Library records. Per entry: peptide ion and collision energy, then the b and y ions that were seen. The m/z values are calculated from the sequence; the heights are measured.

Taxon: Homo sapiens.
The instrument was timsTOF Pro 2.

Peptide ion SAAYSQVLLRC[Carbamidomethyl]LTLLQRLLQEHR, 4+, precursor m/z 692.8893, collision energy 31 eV
1089.605 = 281 b10
933.504 = 743 b9
840.472 = 383 y13^2
707.336 = 521 b7
703.915 = 1000 y11^2
653.391 = 311 y10^2
608.267 = 413 b6
540.307 = 629 y8^2
480.209 = 425 b5
393.177 = 958 b4
312.178 = 371 y2
230.114 = 539 b3

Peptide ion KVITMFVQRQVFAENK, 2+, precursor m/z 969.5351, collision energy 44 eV
1330.766 = 493 b11
1231.698 = 576 b10
991.532 = 97 y8
608.304 = 1000 y5
390.198 = 556 y3
261.156 = 903 y2

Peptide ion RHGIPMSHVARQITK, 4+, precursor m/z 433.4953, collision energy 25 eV
1039.601 = 275 y9
952.569 = 375 y8
815.510 = 114 y7
779.398 = 393 b7
742.407 = 407 b13^2
716.441 = 351 y6
645.404 = 536 y5
634.351 = 1000 y11^2
585.824 = 389 y10^2
520.304 = 213 y9^2
489.303 = 275 y4
464.273 = 417 b4
390.203 = 469 b7^2
358.724 = 630 y6^2
351.189 = 550 b3
294.167 = 536 b2

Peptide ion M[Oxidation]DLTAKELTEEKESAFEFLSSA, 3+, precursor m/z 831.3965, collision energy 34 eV
1277.593 = 104 b11
1158.551 = 767 b20^2
1148.550 = 218 b10
1115.560 = 475 y20^2
1115.035 = 515 b19^2
1059.018 = 431 y19^2
1058.493 = 1000 b18^2
1019.508 = 208 b9
984.959 = 698 b17^2
972.975 = 470 y17^2
920.438 = 619 b16^2
846.903 = 391 b15^2
811.385 = 772 b14^2
805.376 = 555 b7
800.383 = 376 y7
767.869 = 495 b13^2
639.300 = 490 b11^2
524.271 = 243 y5
377.203 = 540 y4
376.154 = 332 b3
264.119 = 495 y3

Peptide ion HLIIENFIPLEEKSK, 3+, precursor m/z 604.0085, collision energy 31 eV
980.556 = 351 b8
943.546 = 396 y8
867.472 = 556 b7
832.456 = 340 b14^2
830.462 = 1000 y7
788.940 = 586 b13^2
780.438 = 261 y13^2
733.409 = 216 y6
723.896 = 381 y12^2
720.404 = 575 b6
667.354 = 340 y11^2
660.372 = 369 b11^2
620.325 = 448 y5
606.361 = 299 b5
602.832 = 616 y10^2
539.308 = 407 b9^2
491.282 = 231 y4
477.318 = 321 b4
434.240 = 463 b7^2
415.735 = 507 y7^2
362.240 = 239 y3
360.706 = 291 b6^2
251.150 = 373 b2
234.145 = 340 y2

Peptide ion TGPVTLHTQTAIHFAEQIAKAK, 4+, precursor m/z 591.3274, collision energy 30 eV
1142.632 = 303 y10
1107.579 = 240 b11
1005.573 = 560 y9
1004.552 = 360 y18^2
973.510 = 720 b18^2
954.029 = 469 y17^2
916.968 = 594 b17^2
897.487 = 1000 y16^2
858.504 = 777 y8
828.957 = 543 y15^2
787.467 = 617 y7
778.433 = 971 y14^2
714.404 = 806 y13^2
706.388 = 411 b7
679.365 = 423 b13^2
663.880 = 703 y12^2
658.425 = 274 y6
571.819 = 486 y10^2
530.366 = 400 y5
503.290 = 537 y9^2
456.245 = 337 b5
417.282 = 840 y4
355.198 = 566 b4
346.245 = 354 y3

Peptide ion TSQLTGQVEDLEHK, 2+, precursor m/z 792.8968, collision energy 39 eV
1268.648 = 282 y11
1172.579 = 597 b11
1155.564 = 766 y10
1054.516 = 629 y9
997.495 = 581 y8
869.436 = 557 y7
815.426 = 791 b8
770.368 = 1000 y6
716.357 = 645 b7
641.325 = 282 y5
588.299 = 629 b6
531.277 = 831 b5
526.298 = 887 y4
430.230 = 847 b4
317.146 = 814 b3

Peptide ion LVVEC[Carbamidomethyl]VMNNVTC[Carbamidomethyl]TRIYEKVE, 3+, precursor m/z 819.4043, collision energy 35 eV
1511.752 = 412 y12
1172.061 = 464 y19^2
1158.565 = 159 b10
1122.526 = 725 y18^2
1105.542 = 446 b18^2
1072.992 = 597 y17^2
1008.471 = 498 y16^2
936.515 = 236 y7
928.456 = 455 y15^2
895.442 = 674 b15^2
878.921 = 790 y14^2
831.410 = 275 b7
813.401 = 459 y13^2
780.414 = 313 y6
756.380 = 468 y12^2
700.370 = 223 b6
699.358 = 708 y11^2
667.330 = 232 y5
649.824 = 609 y10^2
601.301 = 343 b5
599.300 = 468 y9^2
519.285 = 566 y8^2
441.271 = 266 b4
375.224 = 318 y3
312.228 = 1000 b3
213.160 = 386 b2

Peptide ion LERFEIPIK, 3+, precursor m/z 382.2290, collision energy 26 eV
885.483 = 610 b7
788.430 = 488 b6
675.346 = 528 b5
599.376 = 967 y5
546.303 = 1000 b4
516.298 = 935 y8^2
443.245 = 756 b7^2
399.235 = 854 b3
357.250 = 708 y3
260.197 = 439 y2

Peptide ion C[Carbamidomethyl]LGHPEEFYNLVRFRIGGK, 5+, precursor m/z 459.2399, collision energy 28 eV
912.991 = 925 y15^2
864.465 = 503 y14^2
799.944 = 1000 y13^2
735.422 = 701 y12^2
677.409 = 640 y6
661.888 = 857 y11^2
580.357 = 905 y10^2
530.341 = 701 y5

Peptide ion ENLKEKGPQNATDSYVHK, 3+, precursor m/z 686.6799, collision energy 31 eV
1138.585 = 576 b10
1034.490 = 477 y9
920.447 = 305 y8
887.934 = 530 b16^2
851.431 = 430 y15^2
849.410 = 397 y7
748.362 = 543 y6
722.863 = 338 y13^2
713.352 = 490 b13^2
655.839 = 887 b12^2
633.336 = 510 y5
605.315 = 1000 b11^2
569.796 = 742 b10^2
284.172 = 742 y2

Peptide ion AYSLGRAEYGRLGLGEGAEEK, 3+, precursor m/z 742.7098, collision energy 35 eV
1040.508 = 1000 b20^2
1002.510 = 426 y10
996.511 = 404 y19^2
975.987 = 587 b19^2
911.466 = 478 b18^2
875.947 = 617 b17^2
848.426 = 283 b8
847.436 = 200 b16^2
719.321 = 252 y7
689.852 = 483 y13^2
669.352 = 430 b12^2
612.810 = 535 b11^2
533.257 = 291 y5
405.198 = 270 y3
322.140 = 361 b3
276.155 = 487 y2